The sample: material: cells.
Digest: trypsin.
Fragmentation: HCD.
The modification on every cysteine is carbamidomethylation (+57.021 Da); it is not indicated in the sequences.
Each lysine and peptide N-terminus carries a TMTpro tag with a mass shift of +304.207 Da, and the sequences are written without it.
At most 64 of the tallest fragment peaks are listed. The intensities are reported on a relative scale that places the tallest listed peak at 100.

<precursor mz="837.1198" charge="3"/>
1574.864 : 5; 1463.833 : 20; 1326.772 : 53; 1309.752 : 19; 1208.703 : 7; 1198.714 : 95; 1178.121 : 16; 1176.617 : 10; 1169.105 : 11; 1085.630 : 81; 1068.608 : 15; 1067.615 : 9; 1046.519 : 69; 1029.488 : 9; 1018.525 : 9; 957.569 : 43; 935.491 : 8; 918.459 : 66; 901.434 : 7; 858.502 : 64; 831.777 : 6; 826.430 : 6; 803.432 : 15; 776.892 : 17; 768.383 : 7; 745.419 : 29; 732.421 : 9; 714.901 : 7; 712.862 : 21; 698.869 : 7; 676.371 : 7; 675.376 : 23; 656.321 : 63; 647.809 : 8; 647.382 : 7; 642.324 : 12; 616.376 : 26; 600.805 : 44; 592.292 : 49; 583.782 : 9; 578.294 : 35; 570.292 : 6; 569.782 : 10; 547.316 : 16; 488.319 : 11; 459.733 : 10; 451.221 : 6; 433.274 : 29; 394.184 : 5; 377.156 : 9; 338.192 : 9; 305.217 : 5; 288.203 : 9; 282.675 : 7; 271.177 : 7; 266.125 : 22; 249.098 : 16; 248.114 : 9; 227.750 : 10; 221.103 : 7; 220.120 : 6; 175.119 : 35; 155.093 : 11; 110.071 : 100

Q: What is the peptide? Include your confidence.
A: QNQQDQHQIQVLEQSILR [near certain, 99%]

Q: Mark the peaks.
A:
y1: 175.119
y2: 288.203
y4: 488.319
y5: 616.376
y6: 745.419
y7: 858.502
y8: 957.569
y9: 1085.630
y10: 1198.714
y11: 1326.772
y12: 1463.833
y12++: 732.421
b1: 433.274
b2: 547.316
b3: 675.376
b4: 803.432
b5: 918.459
b6: 1046.519
b7++: 592.292
b8++: 656.321
b9++: 712.862
b10++: 776.892
b11++: 826.430
y2-NH3: 271.177
y9-H2O: 1067.615
y9-NH3: 1068.608
y11-NH3: 1309.752
y13-NH3: 1574.864
b5-NH3: 901.434
b6-NH3: 1029.488
b7-NH3++: 583.782
b8-NH3++: 647.809
b10-NH3++: 768.383
a3: 647.382
a6: 1018.525
int. QH: 266.125
int. QHQ: 394.184
immonium H: 110.071
cleaved tag: 305.217

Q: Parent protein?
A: Palmdelphin (PALMD, Q9NP74), residues 67 to 84.

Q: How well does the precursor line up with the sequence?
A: Error +0.3 ppm vs. calculated m/z 837.1196.

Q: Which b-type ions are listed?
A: b1, b2, b3, b4, b5, b6, b7, b8, b9, b10 and b11.

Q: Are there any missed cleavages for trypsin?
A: It has none.